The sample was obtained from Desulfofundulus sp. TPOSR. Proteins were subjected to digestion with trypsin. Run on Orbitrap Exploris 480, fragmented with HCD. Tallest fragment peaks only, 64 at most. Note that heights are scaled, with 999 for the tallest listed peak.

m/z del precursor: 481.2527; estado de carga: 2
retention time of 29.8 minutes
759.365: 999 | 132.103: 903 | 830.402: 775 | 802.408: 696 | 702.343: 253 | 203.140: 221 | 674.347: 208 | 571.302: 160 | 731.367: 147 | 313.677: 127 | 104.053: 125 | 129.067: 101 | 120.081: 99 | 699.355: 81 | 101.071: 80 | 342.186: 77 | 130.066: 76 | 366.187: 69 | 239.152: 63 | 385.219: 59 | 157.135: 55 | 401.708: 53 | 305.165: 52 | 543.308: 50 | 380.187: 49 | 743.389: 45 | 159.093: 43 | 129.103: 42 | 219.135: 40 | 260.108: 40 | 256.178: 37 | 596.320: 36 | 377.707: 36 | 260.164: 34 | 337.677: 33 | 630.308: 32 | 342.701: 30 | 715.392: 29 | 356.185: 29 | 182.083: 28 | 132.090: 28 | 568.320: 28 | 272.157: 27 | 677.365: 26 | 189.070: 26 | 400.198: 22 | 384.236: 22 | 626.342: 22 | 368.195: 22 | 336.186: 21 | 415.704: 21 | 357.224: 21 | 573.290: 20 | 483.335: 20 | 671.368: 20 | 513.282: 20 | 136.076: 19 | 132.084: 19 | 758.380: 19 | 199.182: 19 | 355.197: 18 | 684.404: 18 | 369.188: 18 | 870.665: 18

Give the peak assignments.
759.365 b6, 132.103 y1, 830.402 b7, 802.408 a7, 702.343 b5, 203.140 y2, 674.347 a5, 571.302 b4, 731.367 a6, 104.053 imm M, 129.067 GA internal, 101.071 GA-CO internal, 239.152 b2-NH3, 385.219 b3, 543.308 a4, 380.187 b6^2, 159.093 imm W, 260.108 MGA internal, 256.178 b2, 260.164 y3, 189.070 MG internal, 368.195 b3-NH3, 415.704 b7^2, 357.224 a3

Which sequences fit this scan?
  VREWMGAL (confidence 0.99)

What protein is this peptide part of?
Threonine synthase (SAMN02745219_00187, A0A1M6ALV0, Desulfofundulus thermosubterraneus), residues 345 to 352.

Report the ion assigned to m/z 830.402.
The peak at m/z 830.402 is b7: the first 7 residues (VREWMGA), charge 1+.

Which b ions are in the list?
b2, b3, b4, b5, b6 and b7.

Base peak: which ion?
At m/z 759.365: b6, corresponding to the first 6 residues (VREWMG), charge 1+.